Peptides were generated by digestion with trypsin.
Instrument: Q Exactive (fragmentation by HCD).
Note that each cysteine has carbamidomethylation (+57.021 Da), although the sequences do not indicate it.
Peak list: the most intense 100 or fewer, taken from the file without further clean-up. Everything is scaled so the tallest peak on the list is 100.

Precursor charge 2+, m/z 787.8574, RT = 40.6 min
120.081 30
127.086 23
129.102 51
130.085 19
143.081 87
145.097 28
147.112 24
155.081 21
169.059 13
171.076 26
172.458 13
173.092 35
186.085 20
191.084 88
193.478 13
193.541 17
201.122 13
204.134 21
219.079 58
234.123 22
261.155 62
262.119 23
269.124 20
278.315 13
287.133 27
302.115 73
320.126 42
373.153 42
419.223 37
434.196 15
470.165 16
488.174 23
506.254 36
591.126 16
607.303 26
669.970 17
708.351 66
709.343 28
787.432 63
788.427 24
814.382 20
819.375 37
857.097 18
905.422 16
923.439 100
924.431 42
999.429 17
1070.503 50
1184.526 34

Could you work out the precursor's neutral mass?
In daltons, 1573.700, from (m/z − 1.00728) × 2.

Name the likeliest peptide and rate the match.
SMTANFSQTTSGTGGK, probability 0.99

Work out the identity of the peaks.
120.081: imm. F, 129.102: y1-H2O, 130.085: y1-NH3, 145.097: int. TA-CO, 147.112: y1, 155.081: int. TA-H2O, 173.092: int. TA, 186.085: int. AN, 191.084: a2, 204.134: y2, 219.079: b2, 234.123: int. NF-CO, 261.155: y3, 262.119: int. NF, 269.124: int. TAN-H2O, 287.133: int. TAN, 302.115: b3-H2O, 320.126: b3, 373.153: b4-H2O, 419.223: y5, 488.174: b5-NH3, 506.254: y6, 607.303: y7, 708.351: y8, 819.375: y9-NH3, 905.422: y10-H2O, 923.439: y10, 1070.503: y11